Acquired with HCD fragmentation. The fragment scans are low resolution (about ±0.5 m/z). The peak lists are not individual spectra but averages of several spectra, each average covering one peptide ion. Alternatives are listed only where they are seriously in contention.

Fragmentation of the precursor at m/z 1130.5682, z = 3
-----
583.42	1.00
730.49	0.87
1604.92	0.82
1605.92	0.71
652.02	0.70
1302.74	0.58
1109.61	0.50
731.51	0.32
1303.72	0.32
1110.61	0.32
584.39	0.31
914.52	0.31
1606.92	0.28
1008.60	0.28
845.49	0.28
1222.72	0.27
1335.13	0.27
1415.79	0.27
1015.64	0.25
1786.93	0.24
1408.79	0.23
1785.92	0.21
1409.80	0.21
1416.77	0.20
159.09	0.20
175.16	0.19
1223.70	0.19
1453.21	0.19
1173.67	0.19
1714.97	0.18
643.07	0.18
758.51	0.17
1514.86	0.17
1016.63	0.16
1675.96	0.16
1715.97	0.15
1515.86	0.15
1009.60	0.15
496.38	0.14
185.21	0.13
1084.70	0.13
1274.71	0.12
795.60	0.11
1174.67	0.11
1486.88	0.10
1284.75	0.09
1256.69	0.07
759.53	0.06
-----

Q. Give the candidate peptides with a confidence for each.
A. ELREETGVTSAEIVAEAPVWLTYDFPPDVR
Confidence: confident

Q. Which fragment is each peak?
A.
159.09	Imm-W
175.16	y1
583.42	y5
584.39	y5 isotope
643.07	b12-H2O++
652.02	b12++
730.49	y6
731.51	y6 isotope
758.51	b6
759.53	b6 isotope
845.49	y7
914.52	b8
1008.60	y8
1009.60	y8 isotope
1015.64	b9
1016.63	b9 isotope
1084.70	b20++ or b10-H2O
1109.61	y9
1110.61	y9 isotope
1173.67	b11
1174.67	b11 isotope
1222.72	y10
1223.70	y10 isotope
1274.71	a12
1284.75	b12-H2O
1302.74	b12
1303.72	b12 isotope
1408.79	y11
1409.80	y11 isotope
1415.79	b13
1416.77	b13 isotope
1453.21	b26++
1486.88	a14
1514.86	b14
1515.86	b14 isotope
1604.92	y13
1605.92	y13 isotope
1675.96	y14
1714.97	b16
1715.97	b16 isotope
1785.92	b17
1786.93	b17 isotope

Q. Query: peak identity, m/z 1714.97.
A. m/z: 1714.97 | Ion: b16 | Description: the first 16 residues (ELREETGVTSAEIVAE), charge 1+